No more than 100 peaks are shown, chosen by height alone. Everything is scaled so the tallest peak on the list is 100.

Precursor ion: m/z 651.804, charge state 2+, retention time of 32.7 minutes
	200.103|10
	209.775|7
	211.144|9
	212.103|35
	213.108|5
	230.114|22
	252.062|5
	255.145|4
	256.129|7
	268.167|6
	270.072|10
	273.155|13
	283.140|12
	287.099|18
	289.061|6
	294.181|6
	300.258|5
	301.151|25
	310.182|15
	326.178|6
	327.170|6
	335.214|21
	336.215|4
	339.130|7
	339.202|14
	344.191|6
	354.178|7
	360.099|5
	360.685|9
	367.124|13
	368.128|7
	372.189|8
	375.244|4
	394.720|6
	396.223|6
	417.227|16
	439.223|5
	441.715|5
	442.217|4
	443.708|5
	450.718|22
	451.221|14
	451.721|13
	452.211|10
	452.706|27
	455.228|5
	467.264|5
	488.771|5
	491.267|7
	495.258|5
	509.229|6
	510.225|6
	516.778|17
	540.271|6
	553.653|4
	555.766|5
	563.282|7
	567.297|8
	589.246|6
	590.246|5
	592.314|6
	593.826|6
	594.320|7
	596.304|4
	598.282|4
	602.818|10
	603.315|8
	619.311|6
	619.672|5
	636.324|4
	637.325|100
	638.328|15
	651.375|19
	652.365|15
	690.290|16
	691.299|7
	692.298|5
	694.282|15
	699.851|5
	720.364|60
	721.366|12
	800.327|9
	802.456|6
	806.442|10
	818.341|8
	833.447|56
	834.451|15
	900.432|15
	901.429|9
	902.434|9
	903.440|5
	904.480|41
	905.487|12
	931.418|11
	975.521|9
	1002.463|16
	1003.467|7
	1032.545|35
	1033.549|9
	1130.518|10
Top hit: ATGAALT(+79.97)PTEER(+6.02) [near certain]
Modifications: phosphorylation on T7 and a heavy SILAC label on R12 | Theoretical neutral mass: 1301.5960 Da | Share of listed intensity explained: 57% | Backbone bonds with an ion: 9 of 11 | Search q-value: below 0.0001 | Species: Homo sapiens | Measured neutral mass: 1301.593 Da | Order not shown by the fragments: A1-T2, E11-R12
Matched peaks: GAA internal at 200.103, b3-H2O at 212.103, b3-H2O iso1 at 213.108, b3 at 230.114, a4 at 273.155, b4-H2O at 283.140, b4 at 301.151, y2 at 310.182, a5 at 344.191, b5-H2O at 354.178, y6-H3PO4(2+) at 360.685, b5 at 372.189, y7-H3PO4(2+) at 417.227, y3 at 439.223, b6-H2O at 467.264, y10-H3PO4(2+) at 516.778, y4 at 540.271, y11-H3PO4(2+) at 567.297, precursor-H3PO4(2+) at 602.818, precursor-H3PO4(2+) iso1 at 603.315, y5-H2O at 619.311, y5 at 637.325, y5 iso1 at 638.328, y6-H3PO4 at 720.364, y6-H3PO4 iso1 at 721.366, y6-H2O at 800.327, y6 at 818.341, y7-H3PO4 at 833.447, y7-H3PO4 iso1 at 834.451, y8-H3PO4 at 904.480, y8-H3PO4 iso1 at 905.487, y7 at 931.418, y9-H3PO4 at 975.521, y8 at 1002.463, y8 iso1 at 1003.467, y10-H3PO4 at 1032.545, y10-H3PO4 iso1 at 1033.549, y10 at 1130.518

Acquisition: Taxonomy: Homo sapiens. Experimental condition: strain: Jurkat (CD22BBz CAR clone) co-incubated with NALM6; material: cells; time: 15 min co-incubation; extract: phosphopeptides (TiO2 and Fe-NTA enrichment); fraction: high pH fraction 5. Digested with trypsin. Instrument and fragmentation method: Q Exactive HF-X, HCD.